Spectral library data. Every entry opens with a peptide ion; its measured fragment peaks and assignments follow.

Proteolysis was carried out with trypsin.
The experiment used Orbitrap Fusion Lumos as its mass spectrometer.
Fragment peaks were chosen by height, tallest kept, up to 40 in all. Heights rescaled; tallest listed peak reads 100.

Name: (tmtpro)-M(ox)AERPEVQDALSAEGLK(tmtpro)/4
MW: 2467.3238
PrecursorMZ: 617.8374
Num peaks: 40
226.821 32
230.170 6
254.150 4
305.214 9 intact tag
388.287 6
418.298 5
450.317 6
451.319 100 y1
517.765 15 b6^2
518.369 5
535.303 6
543.946 5
558.292 4 b7-H2O^2
564.403 20 y2
567.299 21 b7^2
597.344 4
621.424 46 y3
631.329 13 b8^2
656.844 24
688.842 98 b9^2
692.361 18
724.361 77 b10^2
748.905 12
750.469 13 y4
780.903 26 b11^2
783.415 15
792.421 12
815.412 32 b12-H2O^2
819.525 5
824.418 22 b12^2
845.483 5
847.478 7
848.494 5
850.931 6 b13-H2O^2
859.939 10 b13^2
908.536 4 y6
920.968 10
924.464 6 b14^2
952.968 8 b15^2
1073.624 8
Certainty: 99%

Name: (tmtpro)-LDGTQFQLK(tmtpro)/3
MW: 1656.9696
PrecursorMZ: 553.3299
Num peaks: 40
120.080 63 imm. F
226.815 94
226.831 43
230.170 20
239.095 27
241.092 19
299.061 25
300.061 38
305.213 45 intact tag
323.199 14
337.195 14
355.070 41
356.070 72
402.708 37
404.283 23
406.261 100
418.298 34 b1
451.319 95 y1
489.336 17
525.334 41
533.323 26 b2
535.317 19
564.404 43 y2
590.345 34 b3
612.861 15
673.383 31 b4-H2O
691.392 35 b4
692.464 20 y3
748.442 39
748.868 15
748.942 66
750.374 16
750.445 49
751.950 33
819.453 52 b5
1334.742 33
1338.742 27
1340.770 22
1342.774 15
1346.773 19
Certainty: 99%

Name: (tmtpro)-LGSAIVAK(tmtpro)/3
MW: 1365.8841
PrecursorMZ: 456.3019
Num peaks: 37
110.071 3
143.118 3
207.124 1
226.822 10
230.170 5
232.177 1
233.180 2
235.118 7
272.674 3
294.195 1
305.214 5 intact tag
308.193 3
388.288 2
390.303 3 a1
408.256 4
412.746 1
413.249 8
418.298 10 b1
450.317 1
451.319 47 y1
475.319 5 b2
508.341 2
521.353 2
522.356 74 y2
534.357 4 a3
544.341 17 b3-H2O
562.351 32 b3
587.384 2
605.393 18 a4
615.377 12 b4-H2O
621.424 28 y3
632.389 2
633.388 100 b4
678.447 5
718.476 7 a5
745.477 2
746.472 45 b5
Certainty: 99%

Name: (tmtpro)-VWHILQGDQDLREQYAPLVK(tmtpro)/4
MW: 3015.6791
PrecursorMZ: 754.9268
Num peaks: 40
110.071 13 imm. H
183.149 6 PL-CO internal
211.144 6 PL internal
222.102 6
226.828 6
305.214 4 intact tag
341.703 19
350.216 92
363.712 4
364.214 100 b3^2
380.766 8 y4^2
404.282 20 b1
406.758 6
420.755 34 b4^2
451.319 37 y1
477.297 11 b5^2
541.328 5 b6^2
550.387 30 y2
590.361 28 b2
663.471 12 y3
675.026 8 b14^3
675.361 12 b14^3+i
699.425 8 a3
727.420 33 b3
729.715 7
748.892 5 b10^2
760.524 34 y4
760.958 20 y10^2
831.561 6 y5
840.504 7 b4
882.500 6 y12^2
968.525 17 y14^2
1012.036 7 b14^2
1024.044 9 y15-NH3^2
1032.554 16 y15^2
1089.096 25 y16^2
1093.570 7 b15^2
1129.083 9 b16^2
1129.584 14 b16^2+i
1145.639 5 y17^2
Certainty: 99%

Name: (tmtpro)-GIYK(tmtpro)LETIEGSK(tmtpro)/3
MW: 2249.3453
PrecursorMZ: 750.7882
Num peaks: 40
226.825 95
230.170 20
233.180 18
305.214 33 intact tag
362.236 19 b1
388.287 22
450.255 12
451.319 62 y1
459.262 12
475.321 25 b2
502.777 17
535.846 15 b4^2
538.349 14 y2
550.387 14
565.362 19
592.388 13 b5^2
595.373 48 y3
637.420 18
656.911 42 b6^2
675.399 16
707.435 42 b7^2
724.415 46 y4
744.781 16 prec-H2O^3
763.978 27 b8^2
780.458 14
828.498 24 b9^2
837.505 21 y5
888.526 14 y10^2
938.544 26 y6
973.581 13
990.546 21
1010.097 13
1045.112 100
1067.590 21 y7
1180.673 12 y8
1928.075 30
1932.084 14
1934.097 16
1936.117 24
1940.114 23
Certainty: 99%